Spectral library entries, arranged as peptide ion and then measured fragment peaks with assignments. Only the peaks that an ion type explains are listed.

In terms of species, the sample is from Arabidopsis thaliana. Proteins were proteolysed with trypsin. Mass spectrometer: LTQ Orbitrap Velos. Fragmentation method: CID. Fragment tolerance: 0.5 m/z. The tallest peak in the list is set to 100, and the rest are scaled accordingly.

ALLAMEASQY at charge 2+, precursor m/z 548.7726
picco 369.26: 21 [b4], picco 380.20: 14 [y3-NH3], picco 397.23: 28 [y3], picco 468.24: 62 [y4], picco 500.33: 73 [b5], picco 597.24: 98 [y5],
picco 598.41: 28 [y5 isotope], picco 629.35: 100 [b6], picco 700.30: 50 [b7], picco 728.29: 31 [y6], picco 787.47: 18 [b8], picco 799.35: 20 [y7],
picco 915.44: 55 [b9]
Probability: 99%